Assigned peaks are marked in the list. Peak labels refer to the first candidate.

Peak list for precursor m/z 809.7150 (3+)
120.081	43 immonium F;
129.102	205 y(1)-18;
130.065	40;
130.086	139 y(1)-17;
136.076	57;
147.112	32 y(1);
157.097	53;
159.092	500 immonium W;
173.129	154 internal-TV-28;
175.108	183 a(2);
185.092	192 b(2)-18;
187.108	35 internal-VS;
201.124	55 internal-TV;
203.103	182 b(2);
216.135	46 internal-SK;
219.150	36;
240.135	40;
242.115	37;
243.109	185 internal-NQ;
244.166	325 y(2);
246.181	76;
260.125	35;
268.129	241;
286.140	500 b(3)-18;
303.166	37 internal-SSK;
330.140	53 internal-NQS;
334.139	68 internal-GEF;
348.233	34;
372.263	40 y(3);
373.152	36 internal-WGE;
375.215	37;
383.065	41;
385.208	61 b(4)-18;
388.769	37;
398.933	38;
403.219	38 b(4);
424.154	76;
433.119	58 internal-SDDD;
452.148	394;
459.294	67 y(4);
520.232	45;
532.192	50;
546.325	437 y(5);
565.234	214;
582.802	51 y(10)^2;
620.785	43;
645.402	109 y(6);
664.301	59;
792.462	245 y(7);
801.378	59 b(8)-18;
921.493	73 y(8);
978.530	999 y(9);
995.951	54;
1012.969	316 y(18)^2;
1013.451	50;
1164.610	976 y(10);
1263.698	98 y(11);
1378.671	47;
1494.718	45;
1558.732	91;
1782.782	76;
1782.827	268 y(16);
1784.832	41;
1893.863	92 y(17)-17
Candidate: TTTVNQSSDDDVWGEFVSSKPK
Match confidence: very high
Monoisotopic mass: 2426.1238 Da; Share of listed intensity explained: 77%; Protein: Uncharacterized protein LOC113504835 isoform X1 (LOC113504835, A0A7E5WR35); Location: 972-993; Species: Trichoplusia ni

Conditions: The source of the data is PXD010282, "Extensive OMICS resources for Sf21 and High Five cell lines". The study covers Spodoptera frugiperda and Trichoplusia ni. Sample conditions: strain: High Five; material: cells; extract: tryptic peptides, high pH reversed-phase prefractionated; method: MaxQuant Andromeda peak list, HCD FTMS. Peptides were produced with trypsin as the protease. Fragment peaks have been charge-reduced to 1+ wherever their charge could be determined.